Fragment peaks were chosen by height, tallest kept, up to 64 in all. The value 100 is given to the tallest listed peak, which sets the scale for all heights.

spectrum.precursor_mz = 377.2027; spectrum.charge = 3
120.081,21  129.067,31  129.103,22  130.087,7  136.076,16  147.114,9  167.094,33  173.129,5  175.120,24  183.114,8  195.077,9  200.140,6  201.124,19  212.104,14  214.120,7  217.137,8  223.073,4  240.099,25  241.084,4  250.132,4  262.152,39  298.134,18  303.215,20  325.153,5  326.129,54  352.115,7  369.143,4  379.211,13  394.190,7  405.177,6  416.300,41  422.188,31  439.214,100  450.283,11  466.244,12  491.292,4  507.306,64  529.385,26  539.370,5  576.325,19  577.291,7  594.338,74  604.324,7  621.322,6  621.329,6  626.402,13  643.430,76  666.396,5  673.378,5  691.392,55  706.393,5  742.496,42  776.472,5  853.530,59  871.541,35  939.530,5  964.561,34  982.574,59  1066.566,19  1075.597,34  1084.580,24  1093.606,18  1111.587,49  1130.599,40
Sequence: (cam)-HMLPSGFRK (low); alternatively H(cam)MLPSGFRK (very low)
The doubt is over which residue is modified.
Observed mass: 1128.586 Da
Peak identities (best match): 120.081 is imm(F), 129.103 is y1-H2O, 130.087 is y1-NH3, 147.114 is y1, 167.094 is a1, 298.134 is a2, 303.215 is y2, 326.129 is b2, 439.214 is b3, 450.283 is y3, 507.306 is y4, 576.325 is y5-H2O, 594.338 is y5, 673.378 is y6-H2O, 691.392 is y6

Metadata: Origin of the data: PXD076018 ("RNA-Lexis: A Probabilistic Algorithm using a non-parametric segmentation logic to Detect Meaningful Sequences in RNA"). This sample is of Homo sapiens origin. Digestion: trypsin. Acquisition instrument: Orbitrap Exploris 480. Fragments with a clear isotope pattern were recalculated as singly charged ions.